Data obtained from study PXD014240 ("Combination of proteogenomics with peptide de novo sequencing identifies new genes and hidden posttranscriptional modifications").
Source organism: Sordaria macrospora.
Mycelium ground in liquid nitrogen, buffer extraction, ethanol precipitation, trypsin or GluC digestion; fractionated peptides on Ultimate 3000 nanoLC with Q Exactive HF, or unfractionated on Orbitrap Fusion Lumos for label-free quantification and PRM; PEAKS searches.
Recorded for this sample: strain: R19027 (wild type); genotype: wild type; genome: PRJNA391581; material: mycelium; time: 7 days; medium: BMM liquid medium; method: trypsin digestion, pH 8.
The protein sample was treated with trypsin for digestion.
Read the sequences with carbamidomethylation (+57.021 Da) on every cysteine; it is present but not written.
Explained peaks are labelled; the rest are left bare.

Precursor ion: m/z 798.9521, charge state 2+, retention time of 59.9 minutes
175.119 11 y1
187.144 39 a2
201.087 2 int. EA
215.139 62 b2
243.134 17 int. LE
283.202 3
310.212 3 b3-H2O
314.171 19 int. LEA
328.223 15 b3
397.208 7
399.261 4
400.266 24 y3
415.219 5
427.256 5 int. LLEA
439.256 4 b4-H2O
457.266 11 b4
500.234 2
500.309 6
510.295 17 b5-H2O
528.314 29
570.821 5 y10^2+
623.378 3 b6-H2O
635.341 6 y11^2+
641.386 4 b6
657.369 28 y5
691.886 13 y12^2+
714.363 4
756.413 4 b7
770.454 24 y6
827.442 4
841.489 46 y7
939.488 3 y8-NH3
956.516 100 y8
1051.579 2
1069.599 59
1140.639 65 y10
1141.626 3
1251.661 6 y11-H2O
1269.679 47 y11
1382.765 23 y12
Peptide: TLLEAIDAIEQPKR (near certain, 99%)
Mods: none
Calculated monoisotopic mass: 1595.8883 Da
Intensity explained: 82%
Backbone bonds with an ion: 9 of 13
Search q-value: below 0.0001
Order taken from the database: T1-L2, A5-I6, E10-Q11, P12-K13